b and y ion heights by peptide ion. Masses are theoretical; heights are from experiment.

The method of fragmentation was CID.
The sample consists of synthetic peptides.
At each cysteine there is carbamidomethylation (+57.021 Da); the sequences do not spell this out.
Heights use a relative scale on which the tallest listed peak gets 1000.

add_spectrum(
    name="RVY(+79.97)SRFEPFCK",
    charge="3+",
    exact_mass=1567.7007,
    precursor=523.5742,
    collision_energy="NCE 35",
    mass_to_charge=[227.6096, 276.1360, 307.1435, 371.6734, 445.2076, 454.2119, 492.2420, 499.2065, 509.7289, 551.2646, 558.2553, 586.2385, 631.7896, 657.2728, 680.3073, 706.8071, 711.8049, 827.3756, 1018.4506],
    y=[20, 10, 140, 80, 80, 20, 30, 20, 920, 300, 200, 10, 1000, 50, 30, 70, 660, 30, 40],
    ion=["y_3++", "y_4++", "y_2", "b_5++", "b_6++", "y_3", "y_7++", "b_3", "b_7++", "y_4", "b_8++", "b_4", "b_9++", "y_9++", "y_5", "y_10++", "b_10++", "y_6", "b_7"]
)

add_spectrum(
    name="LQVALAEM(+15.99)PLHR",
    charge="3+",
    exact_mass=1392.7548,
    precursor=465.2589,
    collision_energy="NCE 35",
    mass_to_charge=[242.1499, 261.6610, 312.1779, 335.1787, 341.2183, 412.2554, 435.2185, 491.7606, 522.3147, 525.3395, 527.2791, 576.8134, 640.8427, 669.3501, 725.4192, 798.3927],
    y=[280, 20, 10, 40, 60, 20, 80, 110, 90, 20, 450, 1000, 130, 20, 10, 10],
    ion=["b_2", "y_4++", "y_2", "y_5++", "b_3", "b_4", "y_7++", "y_8++", "y_4", "b_5", "y_9++", "y_10++", "y_11++", "y_5", "b_7", "y_6"]
)

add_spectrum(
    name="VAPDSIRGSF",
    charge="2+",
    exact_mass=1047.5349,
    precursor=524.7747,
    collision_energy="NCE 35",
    mass_to_charge=[171.1128, 439.7220, 442.2352, 475.2405, 666.3569, 739.4097, 878.4366],
    y=[10, 1000, 20, 20, 20, 10, 80],
    ion=["b_2", "y_8++", "b_9++", "y_9++", "y_6", "b_7", "y_8"]
)

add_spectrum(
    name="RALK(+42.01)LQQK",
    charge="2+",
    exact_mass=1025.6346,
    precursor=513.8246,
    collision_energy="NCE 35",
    mass_to_charge=[147.1128, 228.1455, 256.1712, 258.6606, 275.1714, 312.7132, 341.2296, 343.7134, 376.7425, 400.2554, 403.2299, 440.7718, 624.4191, 686.4196, 752.4777, 799.5036, 870.5407, 880.5363],
    y=[20, 20, 90, 40, 110, 140, 120, 10, 60, 20, 50, 100, 580, 80, 1000, 30, 70, 580],
    ion=["y_1", "b_2", "b_4++", "y_4++", "y_2", "b_5++", "b_3", "y_5++", "b_6++", "y_6++", "y_3", "b_7++", "b_5", "y_5", "b_6", "y_6", "y_7", "b_7"]
)

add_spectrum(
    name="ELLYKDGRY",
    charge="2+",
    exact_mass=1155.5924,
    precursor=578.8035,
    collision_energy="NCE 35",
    mass_to_charge=[182.0812, 243.1339, 319.6665, 338.1823, 356.2180, 381.7053, 395.2037, 401.1981, 457.7402, 488.2665, 510.2307, 514.2822, 519.2813, 638.3256, 647.3763, 762.4033, 801.3890, 914.4730, 975.5258, 1027.5571],
    y=[151, 273, 91, 151, 151, 91, 636, 182, 788, 758, 1000, 303, 91, 485, 91, 242, 545, 182, 151, 61],
    ion=["y_1", "b_2", "y_5++", "y_2", "b_3", "b_6++", "y_3", "y_6++", "y_7++", "b_8++", "y_4", "y_8++", "b_4", "y_5", "b_5", "b_6", "y_6", "y_7", "b_8", "y_8"]
)

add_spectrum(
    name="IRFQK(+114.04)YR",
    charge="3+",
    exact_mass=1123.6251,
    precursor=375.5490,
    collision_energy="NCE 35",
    mass_to_charge=[175.1190, 270.1924, 273.1634, 290.6637, 338.1823, 354.6930, 394.2323, 417.2609, 428.2272, 475.7640, 506.2778, 545.3195, 580.3202],
    y=[50, 100, 30, 40, 920, 30, 110, 30, 200, 20, 1000, 80, 110],
    ion=["y_1", "b_2", "b_4++", "y_3++", "y_2", "y_4++", "b_5++", "b_3", "y_5++", "b_6++", "y_6++", "b_4", "y_3"]
)

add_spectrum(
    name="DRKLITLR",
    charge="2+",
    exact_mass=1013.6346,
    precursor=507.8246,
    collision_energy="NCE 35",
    mass_to_charge=[175.1190, 272.1353, 389.2507, 420.7687, 450.3111, 502.3347, 615.4188, 626.3984, 743.5138, 840.5302],
    y=[50, 30, 20, 20, 1000, 20, 40, 20, 100, 60],
    ion=["y_1", "b_2", "y_3", "b_7++", "y_7++", "y_4", "y_5", "b_5", "y_6", "b_7"]
)

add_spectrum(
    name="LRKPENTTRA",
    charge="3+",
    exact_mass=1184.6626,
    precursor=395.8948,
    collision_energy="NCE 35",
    mass_to_charge=[199.6473, 248.1737, 270.1924, 312.6950, 346.1721, 347.2037, 369.7165, 448.2514, 458.7460, 495.3402, 536.7965, 562.2944, 624.3828, 691.3369, 788.3897],
    y=[53, 105, 368, 158, 53, 684, 210, 1000, 210, 53, 105, 1000, 210, 105, 53],
    ion=["b_3++", "b_4++", "b_2", "b_5++", "y_6++", "y_3", "b_6++", "y_4", "y_8++", "b_4", "y_9++", "y_5", "b_5", "y_6", "y_7"]
)